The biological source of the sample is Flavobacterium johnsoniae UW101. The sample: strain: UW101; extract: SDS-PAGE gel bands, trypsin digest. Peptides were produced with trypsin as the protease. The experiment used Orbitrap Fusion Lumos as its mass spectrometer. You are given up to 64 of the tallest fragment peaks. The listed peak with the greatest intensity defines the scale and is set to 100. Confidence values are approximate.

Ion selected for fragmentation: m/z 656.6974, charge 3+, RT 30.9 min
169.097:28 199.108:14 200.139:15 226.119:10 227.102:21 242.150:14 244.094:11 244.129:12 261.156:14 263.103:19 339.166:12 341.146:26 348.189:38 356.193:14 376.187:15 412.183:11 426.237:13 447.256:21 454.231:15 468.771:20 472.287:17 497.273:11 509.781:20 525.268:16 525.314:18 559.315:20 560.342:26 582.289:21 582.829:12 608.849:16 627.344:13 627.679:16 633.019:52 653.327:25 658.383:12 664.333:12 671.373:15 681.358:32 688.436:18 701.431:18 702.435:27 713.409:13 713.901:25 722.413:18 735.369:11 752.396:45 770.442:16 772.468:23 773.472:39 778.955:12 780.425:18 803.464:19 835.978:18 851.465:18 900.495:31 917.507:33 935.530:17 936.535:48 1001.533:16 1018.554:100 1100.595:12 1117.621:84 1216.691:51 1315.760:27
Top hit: APENLQVVVTNDKLVSNK
Match probability: 99%
Elemental formula: C85H146N24O29 | Theoretical neutral mass: 1967.0688 Da | Precursor mass error: +0.8 ppm | Matched intensity: 73% | From protein: Hypothetical lipoprotein (Fjoh_2433, A5FH58) | Protein positions: 118-135 | Protein's organism: Flavobacterium johnsoniae
Ions assigned: b2 at 169.097, PE-CO internal at 199.108, PE internal at 227.102, LQ internal at 242.150, EN internal at 244.094, y2-NH3 at 244.129, y2 at 261.156, PEN internal at 341.146, y3 at 348.189, NLQ internal at 356.193, b4 at 412.183, y4 at 447.256, PENL internal at 454.231, a5 at 497.273, y9++ at 509.781, b5 at 525.268, y10++ at 559.315, y5 at 560.342, PENLQ internal at 582.289, y11++ at 608.849, y17+++ at 633.019, b6 at 653.327, y12++ at 658.383, PENLQV internal at 681.358, y6 at 688.436, y13-H2O++ at 713.409, y13-NH3++ at 713.901, y13++ at 722.413, b7-NH3 at 735.369, b7 at 752.396, y14-NH3++ at 770.442, y14++ at 778.955, y7 at 803.464, y15++ at 835.978, b8 at 851.465, y16++ at 900.495, y8 at 917.507, y9-NH3 at 1001.533, y9 at 1018.554, y10-NH3 at 1100.595, y10 at 1117.621, y11 at 1216.691, y12 at 1315.760
Another precursor seems to contribute: FDIYATKPLSR/2 at m/z 655.86, with b2 at 263.103, b3 at 376.187, y4 at 472.287, y6 at 701.431, y7 at 772.468, y8 at 935.530